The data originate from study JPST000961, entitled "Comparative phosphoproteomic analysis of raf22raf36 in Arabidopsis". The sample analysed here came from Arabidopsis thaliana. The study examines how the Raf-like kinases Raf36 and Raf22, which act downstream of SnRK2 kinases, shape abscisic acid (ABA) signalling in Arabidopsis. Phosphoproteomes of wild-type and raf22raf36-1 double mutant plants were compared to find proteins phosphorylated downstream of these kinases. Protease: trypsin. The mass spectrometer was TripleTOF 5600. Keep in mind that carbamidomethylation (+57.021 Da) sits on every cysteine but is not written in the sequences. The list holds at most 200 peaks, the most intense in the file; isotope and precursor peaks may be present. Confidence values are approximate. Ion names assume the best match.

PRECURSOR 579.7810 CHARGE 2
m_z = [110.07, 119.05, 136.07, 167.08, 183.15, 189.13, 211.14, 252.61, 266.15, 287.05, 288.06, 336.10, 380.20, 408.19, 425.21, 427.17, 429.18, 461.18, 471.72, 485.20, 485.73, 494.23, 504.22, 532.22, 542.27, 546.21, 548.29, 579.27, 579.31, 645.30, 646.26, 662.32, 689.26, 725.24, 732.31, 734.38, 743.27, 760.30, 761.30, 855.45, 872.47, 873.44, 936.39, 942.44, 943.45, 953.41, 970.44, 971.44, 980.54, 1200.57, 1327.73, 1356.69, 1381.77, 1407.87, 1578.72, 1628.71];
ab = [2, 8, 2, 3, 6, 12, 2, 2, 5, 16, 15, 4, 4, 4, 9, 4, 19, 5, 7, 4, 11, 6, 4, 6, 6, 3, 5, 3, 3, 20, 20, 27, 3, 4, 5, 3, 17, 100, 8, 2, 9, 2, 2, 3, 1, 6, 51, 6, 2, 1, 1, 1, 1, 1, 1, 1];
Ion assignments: 189.13 (y2), 336.10 (b3), 532.22 (b5), 646.26 (b6), 760.30 (b7), 970.44 (b9), 548.29 (b6-H3PO4), 662.32 (b7-H3PO4), 743.27 (b7-NH3), 872.47 (b9-H3PO4), 953.41 (b9-NH3), 732.31 (a7), 942.44 (a9), 211.14 (internal-PL), 461.18 (internal-PS[Phospho]PV), 761.30 (b7 M+1), 943.45 (a9 M+1), 971.44 (b9 M+1)
Best hit: APS[Phospho]PVNNPLLG
Certainty: probable
Next best: none found
Calculated monoisotopic mass: 1157.5482 Da
Error: -0.6 ppm
Share of listed intensity explained: 60%
Bonds covered: 5 of 10
Neutral mass: 1157.547 Da
Termini: one end was not made by the enzyme
Order not fixed by the main ion series: A1-S3, P4-V5, P8-L9, L10-G11